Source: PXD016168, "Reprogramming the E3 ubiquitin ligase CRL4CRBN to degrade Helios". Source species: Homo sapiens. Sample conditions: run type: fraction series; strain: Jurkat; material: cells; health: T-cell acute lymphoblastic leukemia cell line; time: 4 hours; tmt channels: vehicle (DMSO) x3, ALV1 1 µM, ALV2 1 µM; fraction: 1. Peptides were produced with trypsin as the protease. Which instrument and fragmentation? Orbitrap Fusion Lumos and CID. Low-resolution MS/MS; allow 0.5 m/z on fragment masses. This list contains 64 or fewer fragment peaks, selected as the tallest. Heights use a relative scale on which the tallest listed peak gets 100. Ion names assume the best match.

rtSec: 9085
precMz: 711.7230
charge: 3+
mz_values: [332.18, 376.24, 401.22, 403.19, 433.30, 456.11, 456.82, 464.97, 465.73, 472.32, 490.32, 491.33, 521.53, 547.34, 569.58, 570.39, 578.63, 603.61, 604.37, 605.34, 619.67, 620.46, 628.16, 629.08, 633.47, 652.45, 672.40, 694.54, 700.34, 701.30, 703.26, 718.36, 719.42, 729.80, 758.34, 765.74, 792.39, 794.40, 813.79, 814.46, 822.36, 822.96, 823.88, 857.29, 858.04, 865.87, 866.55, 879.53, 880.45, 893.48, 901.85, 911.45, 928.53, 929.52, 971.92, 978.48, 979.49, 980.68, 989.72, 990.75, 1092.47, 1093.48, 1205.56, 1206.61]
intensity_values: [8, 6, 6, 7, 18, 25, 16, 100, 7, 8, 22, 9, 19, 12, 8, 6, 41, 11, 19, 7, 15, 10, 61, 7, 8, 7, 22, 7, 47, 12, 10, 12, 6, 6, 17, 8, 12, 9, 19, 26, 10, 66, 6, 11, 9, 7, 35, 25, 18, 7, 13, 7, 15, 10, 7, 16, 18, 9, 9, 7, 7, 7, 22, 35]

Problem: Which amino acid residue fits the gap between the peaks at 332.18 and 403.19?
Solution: Observed difference: 71.01. Matching residue: alanine (A). Residue mass: 71.04.

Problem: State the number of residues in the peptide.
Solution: 18 residues long.

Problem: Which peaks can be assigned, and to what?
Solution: 332.18: b3; 376.24: y1; 403.19: b4; 433.30: y2; 464.97: y7²⁺; 472.32: b5-H2O; 490.32: b5; 491.33: b5 iso1; 521.53: y8²⁺; 547.34: y3; 578.63: y9²⁺; 603.61: b11²⁺; 604.37: y4; 605.34: y4 iso1; 628.16: y10²⁺; 700.34: y5-H2O; 701.30: y5-H2O iso1; 718.36: y5; 719.42: y5 iso1; 794.40: b15²⁺; 814.46: y6-NH3; 822.36: y13²⁺; 865.87: y14²⁺; 879.53: b8 or b17²⁺; 901.85: y15²⁺; 911.45: y7-NH3; 928.53: y7; 929.52: y7 iso1; 978.48: b9; 1092.47: b10; 1205.56: b11

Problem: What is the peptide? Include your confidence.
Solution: AFLASPEYVNLPINGNGK[TMT6plex]
Confidence: almost certain, 99%
Could also be: nothing close

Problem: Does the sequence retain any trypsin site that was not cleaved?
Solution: Missed sites: 0.